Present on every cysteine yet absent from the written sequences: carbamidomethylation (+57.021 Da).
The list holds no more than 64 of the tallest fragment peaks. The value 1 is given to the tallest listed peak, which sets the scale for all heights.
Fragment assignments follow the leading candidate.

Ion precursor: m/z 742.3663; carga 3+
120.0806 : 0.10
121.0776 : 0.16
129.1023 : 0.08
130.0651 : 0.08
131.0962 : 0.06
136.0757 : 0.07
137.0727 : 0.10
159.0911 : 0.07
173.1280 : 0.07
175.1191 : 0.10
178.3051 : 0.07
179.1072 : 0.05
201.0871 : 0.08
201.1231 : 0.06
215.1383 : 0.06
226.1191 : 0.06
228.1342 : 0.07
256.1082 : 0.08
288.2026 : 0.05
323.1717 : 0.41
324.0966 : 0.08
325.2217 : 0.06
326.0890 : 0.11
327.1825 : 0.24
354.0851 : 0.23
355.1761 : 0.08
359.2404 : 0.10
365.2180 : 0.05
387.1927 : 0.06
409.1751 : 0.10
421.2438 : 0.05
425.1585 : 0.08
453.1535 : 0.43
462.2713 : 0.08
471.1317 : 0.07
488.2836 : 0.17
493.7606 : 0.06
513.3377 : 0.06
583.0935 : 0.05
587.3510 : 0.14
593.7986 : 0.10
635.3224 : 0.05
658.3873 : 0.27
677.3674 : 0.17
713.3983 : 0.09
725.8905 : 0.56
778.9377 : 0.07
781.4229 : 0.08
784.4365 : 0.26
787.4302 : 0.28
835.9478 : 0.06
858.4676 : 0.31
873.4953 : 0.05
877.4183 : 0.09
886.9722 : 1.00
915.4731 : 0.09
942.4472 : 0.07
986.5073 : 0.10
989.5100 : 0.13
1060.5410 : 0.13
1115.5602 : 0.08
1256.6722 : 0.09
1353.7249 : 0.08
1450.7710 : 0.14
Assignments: immonium W = 159.0911 | y1 = 175.1191 | int. AE = 201.0871 | int. PQ = 226.1191 | b2-98 = 256.1082 | y2 = 288.2026 | int. PPQ = 323.1717 | a2 = 326.0890 | b2 = 354.0851 | b3-98 = 355.1761 | y3 = 359.2404 | int. PPVA = 365.2180 | a3 = 425.1585 | b3 = 453.1535 | int. PPPVA = 462.2713 | y4 = 488.2836 | y5 = 587.3510 | y6 = 658.3873 | y13(2+) = 677.3674 | y14(2+) = 725.8905 | y7 = 787.4302 | y8 = 858.4676 | y17(2+) = 886.9722 | y9 = 989.5100 | y10 = 1060.5410 | y12 = 1256.6722 | y13 = 1353.7249 | y14 = 1450.7710
Suggested sequence: S(ph)WVPPQPPPVAMAEAVEAIR (99%)
Precursor error: +0.9 ppm; Share of listed intensity explained: 64%; Bond coverage: 15 of 19; Species: Arabidopsis thaliana; Measured neutral mass: 2224.077 Da; Residues whose order the peaks leave open: S1-W2, P4-Q6, P9-V10

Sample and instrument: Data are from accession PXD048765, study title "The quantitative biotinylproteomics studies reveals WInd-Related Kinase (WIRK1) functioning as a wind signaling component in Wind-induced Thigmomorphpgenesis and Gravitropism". The sample analysed here came from Arabidopsis thaliana. Aerial tissue urea extraction, streptavidin enrichment of biotinylproteins, SDS-PAGE in-gel trypsin digestion, streptavidin enrichment of biotinylpeptides, C18 nanoLC, Orbitrap Fusion Lumos, HCD, data-dependent acquisition. Sample conditions: material: aerial parts; treatment: wind 4 m/s for 5 min; genotype: MKK1-TurboID transgenic. Mass spectrometer: Orbitrap Fusion Lumos.